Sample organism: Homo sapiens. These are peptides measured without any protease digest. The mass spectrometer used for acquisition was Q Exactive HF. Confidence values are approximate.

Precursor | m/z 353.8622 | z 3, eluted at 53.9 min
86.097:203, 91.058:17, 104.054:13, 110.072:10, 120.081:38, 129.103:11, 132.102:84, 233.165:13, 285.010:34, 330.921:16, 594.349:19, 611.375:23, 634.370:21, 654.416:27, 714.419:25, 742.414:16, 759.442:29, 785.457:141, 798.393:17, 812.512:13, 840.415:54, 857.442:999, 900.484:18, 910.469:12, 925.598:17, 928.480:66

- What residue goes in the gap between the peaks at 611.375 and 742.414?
  The separation is 131.039, consistent with methionine (M) at residue mass 131.040.

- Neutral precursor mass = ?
  Neutral mass = 3 × (m/z − 1.00728) = 1058.565 Da.

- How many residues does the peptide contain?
  The peptide has 9 residues.

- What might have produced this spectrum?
  RQRLGMDAL
P(correct): 0.98

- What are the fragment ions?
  {"y1": 132.10, "b5": 611.38, "b6": 742.41, "b7": 857.44, "b8": 928.48, "b5-NH3": 594.35, "b7-NH3": 840.42, "b8-H2O": 910.47, "a6": 714.42, "a8": 900.48, "imm. L/I": 86.10, "imm. M": 104.05}

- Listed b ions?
  b5, b6, b7 and b8.

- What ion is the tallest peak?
  The peak at m/z 857.442 is assigned to b7, which represents the first 7 residues (RQRLGMD), charge 1+.

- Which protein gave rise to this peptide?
  X-box-binding protein 1 (XBP1, P17861), residues 134 to 142.